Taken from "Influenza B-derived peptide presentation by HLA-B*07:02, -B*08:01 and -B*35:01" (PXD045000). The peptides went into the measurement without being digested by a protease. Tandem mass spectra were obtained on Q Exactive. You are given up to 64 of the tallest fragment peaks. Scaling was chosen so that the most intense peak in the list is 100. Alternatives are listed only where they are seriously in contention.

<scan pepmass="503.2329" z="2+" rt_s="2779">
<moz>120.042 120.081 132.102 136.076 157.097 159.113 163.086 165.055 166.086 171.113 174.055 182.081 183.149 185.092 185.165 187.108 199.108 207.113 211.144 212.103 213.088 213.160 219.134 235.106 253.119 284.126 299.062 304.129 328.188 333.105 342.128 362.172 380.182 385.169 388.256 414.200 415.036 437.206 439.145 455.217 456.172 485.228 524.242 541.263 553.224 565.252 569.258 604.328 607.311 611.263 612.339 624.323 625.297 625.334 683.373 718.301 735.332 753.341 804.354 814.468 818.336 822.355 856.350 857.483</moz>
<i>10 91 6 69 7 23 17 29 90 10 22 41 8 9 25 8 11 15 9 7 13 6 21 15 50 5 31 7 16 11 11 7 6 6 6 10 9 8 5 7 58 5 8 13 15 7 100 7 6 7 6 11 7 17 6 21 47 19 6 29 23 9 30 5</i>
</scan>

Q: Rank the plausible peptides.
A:
1. IPDENPSSF (confidence 99%)

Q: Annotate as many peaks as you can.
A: 166.086: y1+, 253.119: y2+, 437.206: y4+, 211.144: b2+, 455.217: b4+, 569.258: b5+, 753.341: b7+, 235.106: y2-H2O+, 735.332: b7-H2O+, 183.149: a2+, 541.263: a5+, 342.128: internal PDE, 456.172: internal PDEN, 553.224: internal PDENP, 120.081: imm(F)